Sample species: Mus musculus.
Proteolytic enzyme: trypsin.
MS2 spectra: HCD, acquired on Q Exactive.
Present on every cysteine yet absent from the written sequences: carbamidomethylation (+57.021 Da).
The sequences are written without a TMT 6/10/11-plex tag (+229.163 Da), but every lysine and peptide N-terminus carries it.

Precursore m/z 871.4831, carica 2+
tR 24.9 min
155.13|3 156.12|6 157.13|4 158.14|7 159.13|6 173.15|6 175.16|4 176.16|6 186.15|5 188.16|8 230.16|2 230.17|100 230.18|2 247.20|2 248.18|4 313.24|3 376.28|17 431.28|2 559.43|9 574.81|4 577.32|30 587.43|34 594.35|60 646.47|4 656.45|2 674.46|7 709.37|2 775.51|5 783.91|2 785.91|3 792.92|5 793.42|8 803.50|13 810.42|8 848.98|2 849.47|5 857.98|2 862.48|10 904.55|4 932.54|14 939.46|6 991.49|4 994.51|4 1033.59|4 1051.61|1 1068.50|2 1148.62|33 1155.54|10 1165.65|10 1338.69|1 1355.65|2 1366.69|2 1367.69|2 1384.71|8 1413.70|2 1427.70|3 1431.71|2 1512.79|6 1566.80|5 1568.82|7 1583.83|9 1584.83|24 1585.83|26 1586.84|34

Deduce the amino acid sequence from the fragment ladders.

The precursor at m/z 871.4831, charge 2+, has a neutral mass of 1740.952 Da.

The y series is read from the C-terminus and starts from water plus a proton (19.018):
y1 376.28: +357.26 = K(+229.16)
y 594.35: +218.07 = a gap that may be A + M(+15.99), or M + S (this step gives no order)
y 709.37: +115.02 = D
y 810.42: +101.05 = T
y 939.46: +129.04 = E
y 1068.50: +129.04 = E
y 1155.54: +87.04 = S
Last y ion to MH+: 586.42 = K(+229.16) with the terminal +229.16

b-ion ladder, read starting at the N-terminus, from a single proton (1.007):
b1 587.43: +586.42 = K(+229.16) with the terminal +229.16
b2 674.46: +87.03 = S
b3 803.50: +129.04 = E
b4 932.54: +129.04 = E
b5 1033.59: +101.05 = T
b6 1148.62: +115.03 = D
b 1366.69: +218.07 = a gap that may be A + M(+15.99), or M + S (this step gives no order)
Last b ion to MH+ minus water: 357.26 = K(+229.16)

Together the steps give KSEETD(218.07 Da)K, with each open stretch written as its mass.

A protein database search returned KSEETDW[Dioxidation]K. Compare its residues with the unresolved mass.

The gap of 218.07 is W[Dioxidation], calculated 218.069.
Peptide mass: 1740.950 Da (calculated).

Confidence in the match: 0.90
Peak assignments: 376.28 y(1) | 594.35 y(2) | 709.37 y(3) | 810.42 y(4) | 939.46 y(5) | 1068.50 y(6) | 1155.54 y(7) | 587.43 b(1) | 674.46 b(2) | 803.50 b(3) | 932.54 b(4) | 1033.59 b(5) | 1148.62 b(6) | 574.81 b(6)++ | 1366.69 b(7) | 577.32 y(2)-NH3 | 656.45 b(2)-H2O | 559.43 a(1) | 646.47 a(2) | 775.51 a(3) | 904.55 a(4) | 1338.69 a(7) | 862.48 p-H2O++ | 230.17 intact tag | 1367.69 b(7) iso1